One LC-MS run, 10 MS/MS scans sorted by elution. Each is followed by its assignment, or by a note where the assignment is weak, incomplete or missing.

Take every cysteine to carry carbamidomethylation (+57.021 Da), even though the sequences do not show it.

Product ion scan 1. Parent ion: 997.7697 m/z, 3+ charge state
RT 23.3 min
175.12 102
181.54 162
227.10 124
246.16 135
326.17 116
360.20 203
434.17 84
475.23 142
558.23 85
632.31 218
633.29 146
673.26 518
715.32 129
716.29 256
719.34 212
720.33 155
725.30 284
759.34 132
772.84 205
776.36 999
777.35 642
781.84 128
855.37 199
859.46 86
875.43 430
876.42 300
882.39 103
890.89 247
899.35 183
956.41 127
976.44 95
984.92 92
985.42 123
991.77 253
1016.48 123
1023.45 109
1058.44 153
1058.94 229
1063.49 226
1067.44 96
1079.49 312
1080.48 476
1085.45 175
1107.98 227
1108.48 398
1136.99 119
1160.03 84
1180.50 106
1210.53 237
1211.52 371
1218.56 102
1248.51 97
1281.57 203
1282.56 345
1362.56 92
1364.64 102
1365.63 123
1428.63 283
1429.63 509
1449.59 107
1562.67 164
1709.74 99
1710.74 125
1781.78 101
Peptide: FSHDADPEVSYNSIFAMGM[+15.9949]VGSGTN[+0.9840]NAR
Estimated probability: 90%
Not ruled out: FSHDADPEVSYNSIFAMGM[+15.9949]VGSGTNN[+0.9840]AR, 10%
The doubt is over which residue is modified.
Matched peaks for the first candidate: {"777.35": "y(8)", "673.26": "b(6)", "1429.63": "y(14)", "1080.48": "y(11)", "1108.48": "b(20)^2+i", "1211.52": "y(12)", "1282.56": "y(13)", "876.42": "y(9)", "725.30": "b(13)^2", "716.29": "b(13)-H2O^2", "991.77": "prec-H2O^3", "890.89": "b(16)^2", "1058.94": "b(19)^2+i", "1107.98": "b(20)^2", "772.84": "b(14)-H2O^2", "360.20": "y(3)", "855.37": "b(15)^2", "899.35": "b(8)", "1085.45": "b(10)", "1562.67": "b(14)", "720.33": "y(7)", "1058.44": "b(19)^2", "633.29": "y(6)", "475.23": "y(4)", "246.16": "y(2)", "759.34": "y(8)-H2O", "715.32": "y(14)^2", "781.84": "b(14)^2", "956.41": "b(17)^2", "1710.74": "b(15)+i", "227.10": "int(PE)", "1016.48": "y(11)-CH4SO", "985.42": "b(18)^2+i", "1365.63": "y(14)-CH4SO", "326.17": "int(PEV)", "1023.45": "y(10)", "1449.59": "b(13)", "882.39": "b(16)-NH3^2", "1218.56": "y(13)-CH4SO", "175.12": "y(1)", "1709.74": "b(15)", "1248.51": "b(11)", "1067.44": "b(10)-H2O", "976.44": "prec-CH4SO^3", "984.92": "b(18)^2", "1362.56": "b(12)", "558.23": "b(5)", "1160.03": "y(22)^2"}

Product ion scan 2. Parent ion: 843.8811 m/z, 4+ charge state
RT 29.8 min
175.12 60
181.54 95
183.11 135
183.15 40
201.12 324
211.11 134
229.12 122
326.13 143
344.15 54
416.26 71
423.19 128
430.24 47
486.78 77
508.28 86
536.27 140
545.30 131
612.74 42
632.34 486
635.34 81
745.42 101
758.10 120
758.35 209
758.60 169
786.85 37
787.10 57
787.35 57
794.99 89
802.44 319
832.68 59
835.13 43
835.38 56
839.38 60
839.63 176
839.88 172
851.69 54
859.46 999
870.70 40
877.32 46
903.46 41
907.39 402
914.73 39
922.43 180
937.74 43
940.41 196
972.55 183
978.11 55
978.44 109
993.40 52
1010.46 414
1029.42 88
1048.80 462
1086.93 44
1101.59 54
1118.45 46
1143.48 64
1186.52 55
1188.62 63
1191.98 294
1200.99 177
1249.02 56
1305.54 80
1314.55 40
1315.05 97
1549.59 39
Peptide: EVDPLVYNMSHEDPGNVSYSEIGGLSEQIR + a calcium ion in place of two protons (+37.947 Da) (site open)
Estimated probability: 90%
Not ruled out: none in contention
Matched peaks: {"859.46": "y(8)", "632.34": "y(5)", "1048.80": "y(28)^3", "1010.46": "y(27)^3", "907.39": "y(24)^3", "201.12": "a(2)", "802.44": "y(7)", "1191.98": "b(21)-H2O^2", "758.35": "y(27)^4+i", "940.41": "y(25)^3", "972.55": "y(9)", "1200.99": "b(21)^2", "839.63": "prec-NH3^4", "839.88": "prec-NH3^4+i", "758.60": "y(27)^4+2i", "326.13": "b(3)-H2O", "536.27": "b(5)-H2O", "211.11": "b(2)-H2O", "545.30": "y(4)", "423.19": "b(4)-H2O", "229.12": "b(2)", "758.10": "y(27)^4", "978.44": "y(26)^3+i", "745.42": "y(6)", "1315.05": "b(24)^2+i", "635.34": "b(6)-H2O", "1305.54": "b(24)-H2O^2", "486.78": "y(9)^2", "416.26": "y(3)", "1188.62": "y(11)", "839.38": "prec-H2O^4", "175.12": "y(1)", "787.10": "y(28)^4+i", "787.35": "y(28)^4+2i", "1249.02": "b(22)-NH3^2", "978.11": "y(26)^3", "1101.59": "y(10)", "344.15": "b(3)", "430.24": "y(8)^2", "903.46": "y(17)^2", "1314.55": "b(24)^2", "1549.59": "b(13)-H2O", "786.85": "y(28)^4"}

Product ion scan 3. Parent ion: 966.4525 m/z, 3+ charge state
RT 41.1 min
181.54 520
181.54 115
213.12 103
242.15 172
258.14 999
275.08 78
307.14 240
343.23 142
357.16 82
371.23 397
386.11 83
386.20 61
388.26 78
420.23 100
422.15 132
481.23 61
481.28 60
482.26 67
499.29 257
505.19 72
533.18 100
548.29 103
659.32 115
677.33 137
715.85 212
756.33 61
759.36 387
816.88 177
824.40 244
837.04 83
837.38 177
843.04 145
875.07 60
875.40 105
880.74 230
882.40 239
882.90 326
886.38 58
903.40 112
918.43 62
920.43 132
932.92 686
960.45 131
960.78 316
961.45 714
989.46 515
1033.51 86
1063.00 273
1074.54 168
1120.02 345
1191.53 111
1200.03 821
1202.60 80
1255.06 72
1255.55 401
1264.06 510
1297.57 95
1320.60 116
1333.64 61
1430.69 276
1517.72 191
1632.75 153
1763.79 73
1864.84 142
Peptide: SGLLQCNFLTMDSPMQIHFEQLCK
Estimated probability: 99%
Not ruled out: none in contention
Matched peaks: {"258.14": "b(3)", "1200.03": "y(19)^2", "961.45": "y(7)", "932.92": "y(15)^2", "989.46": "y(16)^2", "1264.06": "y(20)^2", "1255.55": "y(20)-NH3^2", "371.23": "b(4)", "759.36": "y(12)^2", "1120.02": "y(18)^2", "882.90": "y(14)^2+i", "960.78": "prec-NH3^3", "1430.69": "y(11)", "1063.00": "y(17)^2", "499.29": "b(5)", "824.40": "y(6)", "307.14": "y(2)", "882.40": "y(14)^2", "880.74": "y(21)^3", "715.85": "y(11)^2", "1517.72": "y(12)", "816.88": "y(13)^2", "242.15": "int(LQ)", "1074.54": "y(8)", "1632.75": "y(13)", "1864.84": "y(15)", "343.23": "a(4)", "677.33": "y(5)", "422.15": "int(CNF)", "920.43": "b(8)", "960.45": "prec-H2O^3", "1320.60": "y(21)^2", "659.32": "b(6)", "903.40": "b(8)-NH3", "1191.53": "y(19)-NH3^2", "548.29": "y(4)", "420.23": "y(3)", "1033.51": "b(9)", "357.16": "int(PMQ)", "1202.60": "y(9)", "275.08": "int(CN)", "1763.79": "y(14)", "1255.06": "y(20)-H2O^2", "482.26": "b(5)-NH3", "918.43": "y(22)^3", "481.23": "y(7)^2", "756.33": "b(7)-NH3", "1333.64": "y(10)", "481.28": "b(5)-H2O"}

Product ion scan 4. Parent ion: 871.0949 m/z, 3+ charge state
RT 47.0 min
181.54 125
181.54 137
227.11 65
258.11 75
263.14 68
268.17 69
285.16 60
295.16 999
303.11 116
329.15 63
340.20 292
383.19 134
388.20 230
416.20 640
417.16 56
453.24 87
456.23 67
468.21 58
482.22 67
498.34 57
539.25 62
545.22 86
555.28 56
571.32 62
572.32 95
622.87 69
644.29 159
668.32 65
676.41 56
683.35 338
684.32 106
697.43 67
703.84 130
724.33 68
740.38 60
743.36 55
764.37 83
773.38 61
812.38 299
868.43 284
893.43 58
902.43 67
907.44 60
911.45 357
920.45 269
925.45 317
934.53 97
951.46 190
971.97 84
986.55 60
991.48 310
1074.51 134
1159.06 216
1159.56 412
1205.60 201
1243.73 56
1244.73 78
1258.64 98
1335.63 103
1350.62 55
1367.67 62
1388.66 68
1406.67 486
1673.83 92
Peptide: LGGGMPGLGQGPPTDAPAVDTAEQVYI
Estimated probability: 90%
Not ruled out: none in contention
Matched peaks: {"295.16": "y(2)", "416.20": "b(5)", "1406.67": "b(16)", "683.35": "b(8)", "925.45": "b(11)", "868.43": "b(10)", "388.20": "a(5)", "1205.60": "y(11)", "383.19": "int(PAVD)", "303.11": "int(GGGM)", "1335.63": "b(15)", "1258.64": "y(12)-H2O", "1673.83": "b(19)", "453.24": "int(PGLGQ)", "258.11": "int(EQ)", "268.17": "int(PGL)", "263.14": "int(VY)", "1388.66": "b(16)-H2O", "482.22": "int(PPTDA)", "329.15": "int(AEQ)", "285.16": "b(4)", "740.38": "b(9)", "907.44": "b(11)-H2O", "417.16": "int(DTAE)", "555.28": "int(PAVDTA)"}

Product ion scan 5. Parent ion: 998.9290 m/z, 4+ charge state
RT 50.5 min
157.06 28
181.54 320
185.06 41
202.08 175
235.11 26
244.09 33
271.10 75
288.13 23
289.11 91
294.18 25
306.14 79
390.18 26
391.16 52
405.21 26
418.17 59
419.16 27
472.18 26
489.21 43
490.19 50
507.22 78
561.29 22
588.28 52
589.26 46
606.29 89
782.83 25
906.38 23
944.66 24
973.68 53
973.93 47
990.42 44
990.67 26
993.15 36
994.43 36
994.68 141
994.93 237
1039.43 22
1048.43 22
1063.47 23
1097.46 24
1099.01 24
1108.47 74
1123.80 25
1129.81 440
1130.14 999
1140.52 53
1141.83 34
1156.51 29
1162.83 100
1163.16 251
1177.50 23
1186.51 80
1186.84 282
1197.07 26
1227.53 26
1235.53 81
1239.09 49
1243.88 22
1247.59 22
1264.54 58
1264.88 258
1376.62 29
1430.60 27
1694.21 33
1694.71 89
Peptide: SNSFAVPFDEDDKDDSVWFLDHDYLENM[+15.9949]YGMFK
Estimated probability: 45%
Not ruled out: SNSFAVPFDEDDKDDSVWFLDHDYLENMYGM[+15.9949]FK, 40%
The doubt is over which residue is modified.
Matched peaks for the first candidate: {"1130.14": "y(27)^3+i", "1129.81": "y(27)^3", "1186.84": "y(29)^3+i", "1163.16": "y(28)^3+i", "994.93": "prec-NH3^4+i", "202.08": "b(2)", "994.68": "prec-NH3^4", "1162.83": "y(28)^3", "289.11": "b(3)", "606.29": "b(6)", "1694.71": "y(27)^2+i", "1235.53": "y(30)^3", "1186.51": "y(29)^3", "306.14": "int(SFA)", "507.22": "b(5)", "271.10": "b(3)-H2O", "418.17": "b(4)-H2O", "1264.54": "y(31)^3", "588.28": "b(6)-H2O", "490.19": "b(5)-NH3", "589.26": "b(6)-NH3", "489.21": "b(5)-H2O", "185.06": "b(2)-NH3", "994.43": "prec-H2O^4", "1694.21": "y(27)^2", "419.16": "b(4)-NH3", "405.21": "int(SFAV)", "294.18": "y(2)", "1097.46": "y(26)^3", "906.38": "y(7)", "288.13": "int(SFA-H2O)", "1048.43": "y(25)^3"}

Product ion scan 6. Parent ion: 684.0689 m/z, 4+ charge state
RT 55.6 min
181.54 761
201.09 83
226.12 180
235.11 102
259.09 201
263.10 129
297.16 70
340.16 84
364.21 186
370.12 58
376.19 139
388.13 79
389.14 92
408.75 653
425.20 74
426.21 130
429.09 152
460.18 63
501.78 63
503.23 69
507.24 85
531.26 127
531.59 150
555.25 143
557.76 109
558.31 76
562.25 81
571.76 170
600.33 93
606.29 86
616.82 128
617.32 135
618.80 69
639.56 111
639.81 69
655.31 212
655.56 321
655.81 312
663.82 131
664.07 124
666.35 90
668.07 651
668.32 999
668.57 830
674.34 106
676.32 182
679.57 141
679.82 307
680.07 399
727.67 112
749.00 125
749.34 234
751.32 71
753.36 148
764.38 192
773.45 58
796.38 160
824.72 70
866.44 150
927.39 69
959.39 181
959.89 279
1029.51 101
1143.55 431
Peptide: DFLLPFLEEPM[+15.9949]DTEADLQFRPR and a calcium ion in place of two protons (+37.947 Da), position not fixed by the fragments
Estimated probability: 40%
Not ruled out: anything else, 60%
Matched peaks: {"668.32": "prec-CH4SO^4+i", "668.57": "prec-CH4SO^4+2i", "408.75": "y(6)^2", "668.07": "prec-CH4SO^4", "680.07": "prec-NH3^4+i", "655.56": "y(21)^4+i", "655.81": "y(21)^4+2i", "679.82": "prec-NH3^4", "749.34": "y(18)^3+i", "655.31": "y(21)^4", "764.38": "y(13)-CH4SO^2", "796.38": "y(13)^2", "531.59": "y(13)^3+i", "679.57": "prec-H2O^4", "376.19": "b(3)", "617.32": "y(10)^2+i", "263.10": "b(2)", "616.82": "y(10)^2", "531.26": "y(13)^3", "749.00": "y(18)^3", "674.34": "y(11)^2", "235.11": "a(2)", "558.31": "y(4)-NH3", "501.78": "y(8)^2"}

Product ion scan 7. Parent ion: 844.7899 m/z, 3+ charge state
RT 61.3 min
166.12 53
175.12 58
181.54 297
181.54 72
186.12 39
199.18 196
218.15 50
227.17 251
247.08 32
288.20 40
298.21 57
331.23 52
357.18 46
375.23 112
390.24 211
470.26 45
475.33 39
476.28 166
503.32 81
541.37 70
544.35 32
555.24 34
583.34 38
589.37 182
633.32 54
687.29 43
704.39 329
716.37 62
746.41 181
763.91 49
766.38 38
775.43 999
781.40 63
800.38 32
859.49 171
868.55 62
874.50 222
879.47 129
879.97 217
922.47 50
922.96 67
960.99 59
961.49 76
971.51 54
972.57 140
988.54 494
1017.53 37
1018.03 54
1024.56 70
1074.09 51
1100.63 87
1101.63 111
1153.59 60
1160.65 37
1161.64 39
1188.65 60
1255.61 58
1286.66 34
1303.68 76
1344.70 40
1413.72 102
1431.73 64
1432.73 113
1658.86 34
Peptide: IIYLN[+0.9840]QLLQEDSLNVADLTSLR
Estimated probability: 60%
Not ruled out: IIYLNQ[+0.9840]LLQEDSLNVADLTSLR, 35%
The doubt is over which residue is modified.
Matched peaks for the first candidate: {"775.43": "y(7)", "988.54": "y(9)", "704.39": "y(6)", "227.17": "b(2)", "874.50": "y(8)", "390.24": "b(3)", "199.18": "a(2)", "589.37": "y(5)", "746.41": "b(6)", "859.49": "b(7)", "476.28": "y(4)", "972.57": "b(8)", "1432.73": "y(13)", "375.23": "y(3)", "1101.63": "y(10)", "1413.72": "b(12)-H2O", "1100.63": "b(9)", "503.32": "b(4)", "1303.68": "y(12)", "1431.73": "b(12)", "1188.65": "y(11)", "1153.59": "y(20)^2", "175.12": "y(1)", "971.51": "y(9)-NH3", "357.18": "int(LN[+0.9840]Q)", "470.26": "int(LN[+0.9840]QL)", "1344.70": "b(11)", "288.20": "y(2)", "475.33": "a(4)", "1658.86": "b(14)", "1286.66": "y(12)-NH3"}

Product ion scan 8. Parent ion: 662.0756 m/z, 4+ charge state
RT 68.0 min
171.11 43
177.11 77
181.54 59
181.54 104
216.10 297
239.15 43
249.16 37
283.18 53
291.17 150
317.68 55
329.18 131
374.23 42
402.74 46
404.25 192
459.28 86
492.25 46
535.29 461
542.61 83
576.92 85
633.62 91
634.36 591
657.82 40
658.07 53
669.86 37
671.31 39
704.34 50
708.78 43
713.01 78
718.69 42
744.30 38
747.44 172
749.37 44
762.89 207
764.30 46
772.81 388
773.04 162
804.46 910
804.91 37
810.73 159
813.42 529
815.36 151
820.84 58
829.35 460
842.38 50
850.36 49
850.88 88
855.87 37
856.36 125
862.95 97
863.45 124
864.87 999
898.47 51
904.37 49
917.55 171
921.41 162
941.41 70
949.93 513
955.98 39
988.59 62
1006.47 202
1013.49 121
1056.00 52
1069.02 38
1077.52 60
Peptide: TNLYQDDAVTGEAAGLALGLVMLGSK and a calcium ion in place of two protons (+37.947 Da), position not fixed by the fragments
Estimated probability: 90%
Not ruled out: none in contention
Matched peaks: {"804.46": "y(8)", "634.36": "y(6)", "813.42": "y(17)^2", "535.29": "y(5)", "216.10": "b(2)", "762.89": "y(16)^2", "404.25": "y(4)", "747.44": "y(7)", "917.55": "y(9)", "291.17": "y(3)", "329.18": "b(3)", "863.45": "y(18)^2+i", "1013.49": "y(21)^2", "862.95": "y(18)^2", "459.28": "y(9)^2", "988.59": "y(10)", "1077.52": "y(22)^2", "317.68": "y(6)^2", "658.07": "prec-NH3^4+i", "898.47": "y(19)^2", "850.36": "b(7)", "904.37": "b(8)-NH3", "402.74": "y(8)^2", "492.25": "b(4)", "171.11": "int(AV)", "374.23": "y(7)^2", "657.82": "prec-NH3^4", "955.98": "y(20)^2", "1069.02": "y(22)-NH3^2"}

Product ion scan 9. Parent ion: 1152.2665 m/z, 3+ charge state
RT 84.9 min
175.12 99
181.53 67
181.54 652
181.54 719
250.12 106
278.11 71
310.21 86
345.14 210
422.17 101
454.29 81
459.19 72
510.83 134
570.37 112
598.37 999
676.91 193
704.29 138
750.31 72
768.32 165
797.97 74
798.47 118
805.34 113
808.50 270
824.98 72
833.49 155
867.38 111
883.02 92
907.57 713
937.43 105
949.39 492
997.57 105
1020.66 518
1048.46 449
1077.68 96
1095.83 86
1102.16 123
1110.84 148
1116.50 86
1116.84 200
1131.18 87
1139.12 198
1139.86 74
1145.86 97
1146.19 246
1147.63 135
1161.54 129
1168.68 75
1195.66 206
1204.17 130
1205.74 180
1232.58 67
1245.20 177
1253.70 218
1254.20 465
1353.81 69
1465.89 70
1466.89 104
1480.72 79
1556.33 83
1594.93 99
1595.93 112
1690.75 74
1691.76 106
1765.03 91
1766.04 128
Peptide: RIQSIPLVIGQFLEAVDQNTAIVGSTTGSNYY
Estimated probability: 99%
Not ruled out: none in contention
Matched peaks: {"598.37": "b(5)", "907.57": "b(8)", "1020.66": "b(9)", "949.39": "y(9)", "1254.20": "b(23)^2+i", "1048.46": "y(10)", "808.50": "b(7)", "1253.70": "b(23)^2", "345.14": "y(2)", "1195.66": "b(22)-NH3^2", "1139.12": "b(21)-NH3^2", "676.91": "b(12)^2", "1205.74": "b(11)", "1245.20": "b(23)-NH3^2", "833.49": "b(15)^2", "704.29": "y(6)", "1147.63": "b(21)^2", "510.83": "b(9)^2", "1204.17": "b(22)^2", "1161.54": "y(11)", "1766.04": "b(16)+i", "798.47": "b(14)^2+i", "805.34": "y(7)", "570.37": "a(5)", "1595.93": "b(14)+i", "250.12": "int(NY-CO)", "1691.76": "y(16)+i", "1466.89": "b(13)+i", "422.17": "int(GSNY)", "1594.93": "b(14)", "1077.68": "b(10)", "883.02": "b(16)^2", "1765.03": "b(16)", "310.21": "int(PLV)", "454.29": "b(8)^2", "797.97": "b(14)^2", "1690.75": "y(16)", "459.19": "y(3)", "824.98": "b(15)-NH3^2", "278.11": "int(NY)", "1465.89": "b(13)", "1232.58": "y(12)"}

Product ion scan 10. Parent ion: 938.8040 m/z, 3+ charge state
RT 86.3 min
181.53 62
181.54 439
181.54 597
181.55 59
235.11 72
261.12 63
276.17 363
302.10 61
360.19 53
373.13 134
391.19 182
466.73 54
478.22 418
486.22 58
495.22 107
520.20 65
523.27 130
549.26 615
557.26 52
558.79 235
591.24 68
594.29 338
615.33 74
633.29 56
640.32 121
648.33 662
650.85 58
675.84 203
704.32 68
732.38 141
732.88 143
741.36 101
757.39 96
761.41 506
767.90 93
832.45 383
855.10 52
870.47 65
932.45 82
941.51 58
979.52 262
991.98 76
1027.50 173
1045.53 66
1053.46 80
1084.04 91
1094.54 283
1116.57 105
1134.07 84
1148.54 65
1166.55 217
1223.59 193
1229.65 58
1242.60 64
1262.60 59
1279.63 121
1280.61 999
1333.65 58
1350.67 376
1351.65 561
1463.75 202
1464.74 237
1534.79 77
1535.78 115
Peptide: FSPYVFN[-17.0265]GGTILAIAGEDFAIVASDTR
Estimated probability: 70%
Not ruled out: anything else, 30%
Matched peaks: {"1280.61": "y(12)", "648.33": "y(6)", "549.26": "y(5)", "1351.65": "y(13)", "761.41": "y(7)", "478.22": "y(4)", "832.45": "y(8)", "1350.67": "b(13)", "276.17": "y(2)", "594.29": "b(5)", "1094.54": "y(10)", "979.52": "y(9)", "1464.74": "b(14)+i", "1166.55": "b(11)", "1463.75": "b(14)", "1223.59": "y(11)", "391.19": "y(3)", "373.13": "int(AGED)", "1279.63": "b(12)", "1535.78": "y(15)", "495.22": "b(4)", "741.36": "b(6)", "1053.46": "b(10)", "1534.79": "b(15)", "235.11": "b(2)", "1148.54": "b(11)-H2O", "261.12": "int(PY)", "302.10": "int(GED)", "1262.60": "b(12)-NH3", "1333.65": "b(13)-NH3", "360.19": "int(PYV)"}

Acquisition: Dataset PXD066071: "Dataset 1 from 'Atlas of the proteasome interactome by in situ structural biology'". Sample: Homo sapiens. The sample: treatment: in situ SDA crosslinking with UV; fraction: SEC fraction 5. The digestion used trypsin. Instrument = Orbitrap Eclipse.